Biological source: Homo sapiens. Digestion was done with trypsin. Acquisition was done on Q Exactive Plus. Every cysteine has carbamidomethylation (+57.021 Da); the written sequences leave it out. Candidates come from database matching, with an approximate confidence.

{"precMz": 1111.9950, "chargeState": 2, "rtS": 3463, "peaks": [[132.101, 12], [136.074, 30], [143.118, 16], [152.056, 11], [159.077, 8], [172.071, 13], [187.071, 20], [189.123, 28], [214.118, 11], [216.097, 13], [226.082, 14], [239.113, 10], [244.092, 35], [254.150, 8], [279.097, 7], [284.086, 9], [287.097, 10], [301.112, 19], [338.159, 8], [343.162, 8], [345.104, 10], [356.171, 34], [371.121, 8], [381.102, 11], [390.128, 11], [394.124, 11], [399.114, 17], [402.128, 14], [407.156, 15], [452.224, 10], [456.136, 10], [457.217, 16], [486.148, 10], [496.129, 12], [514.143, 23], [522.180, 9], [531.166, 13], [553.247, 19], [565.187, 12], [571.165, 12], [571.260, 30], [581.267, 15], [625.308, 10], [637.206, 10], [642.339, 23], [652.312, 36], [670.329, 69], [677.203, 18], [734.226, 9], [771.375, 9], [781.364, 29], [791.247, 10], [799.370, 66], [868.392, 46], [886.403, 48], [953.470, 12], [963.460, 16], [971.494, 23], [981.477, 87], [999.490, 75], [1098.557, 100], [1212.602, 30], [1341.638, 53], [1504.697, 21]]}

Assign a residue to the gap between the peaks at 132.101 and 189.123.
The spacing of 57.022 matches glycine (G), whose residue mass is 57.021.

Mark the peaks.
y1 132.101
y2 189.123
b3 356.171
b4 457.217
b5 571.260
b6 670.329
b7 799.370
b8 886.403
b9 999.490
b10 1098.557
b11 1212.602
b12 1341.638
b13 1504.697
b3-H2O 338.159
b5-H2O 553.247
b6-H2O 652.312
b7-H2O 781.364
b8-H2O 868.392
b9-H2O 981.477
a7 771.375
a9 971.494
int. GE-CO 159.077
int. NG 172.071
int. GE 187.071
int. NV 214.118
int. TN 216.097
int. NE-H2O 226.082
int. HT 239.113
int. NE 244.092
int. YD 279.097
int. DNG 287.097
int. NGE 301.112
int. NVE 343.162
int. DDN 345.104
int. YDD 394.124
int. DDNG 402.128
int. NEY 407.156
int. HTNV 452.224
int. NEYD 522.180
immonium Y 136.074

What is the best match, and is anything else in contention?
FAHTNVESLVNEYDDNGEGI
Confidence in the match: 0.99

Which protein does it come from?
Protein disulfide-isomerase A3 (PDIA3, P30101), residues 184 to 203.

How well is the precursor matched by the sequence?
Calculated m/z: 1111.9955; error: -0.4 ppm.

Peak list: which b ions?
b3, b4, b5, b6, b7, b8, b9, b10, b11, b12 and b13.